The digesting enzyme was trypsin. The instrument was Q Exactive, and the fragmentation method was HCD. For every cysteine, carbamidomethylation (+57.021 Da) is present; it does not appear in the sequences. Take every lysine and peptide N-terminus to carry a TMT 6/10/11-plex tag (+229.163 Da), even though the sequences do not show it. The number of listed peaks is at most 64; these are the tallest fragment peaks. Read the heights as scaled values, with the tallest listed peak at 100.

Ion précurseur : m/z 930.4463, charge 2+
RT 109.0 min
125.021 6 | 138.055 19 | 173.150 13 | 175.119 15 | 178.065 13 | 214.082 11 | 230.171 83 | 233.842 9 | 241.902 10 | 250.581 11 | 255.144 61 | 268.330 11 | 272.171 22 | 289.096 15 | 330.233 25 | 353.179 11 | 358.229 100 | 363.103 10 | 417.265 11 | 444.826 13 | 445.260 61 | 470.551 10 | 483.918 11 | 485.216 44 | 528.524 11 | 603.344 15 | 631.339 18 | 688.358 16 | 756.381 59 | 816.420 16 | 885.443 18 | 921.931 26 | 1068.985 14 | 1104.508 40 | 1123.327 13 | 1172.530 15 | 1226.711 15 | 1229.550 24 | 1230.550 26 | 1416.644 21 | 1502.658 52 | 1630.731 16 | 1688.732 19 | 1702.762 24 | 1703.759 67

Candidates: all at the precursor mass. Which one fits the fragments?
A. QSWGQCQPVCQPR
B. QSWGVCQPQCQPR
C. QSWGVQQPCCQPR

Chosen: A (QSWGQCQPVCQPR).

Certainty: very strong
Annotation: 175.12 [y1+]; 230.17 [cleaved tag]; 255.14 [y2-NH3+]; 272.17 [y2+]; 289.10 [int(QC)]; 330.23 [a1+]; 358.23 [b1+]; 417.27 [a2+]; 445.26 [b2+]; 485.22 [int(CQPV)]; 603.34 [a3+]; 631.34 [b3+]; 688.36 [b4+]; 756.38 [y6+]; 816.42 [b5+]; 921.93 [prec-NH3++]; 1104.51 [b7+]; 1172.53 [y9+]; 1229.55 [y10+]; 1230.55 [y10+ isotope]; 1502.66 [y12+]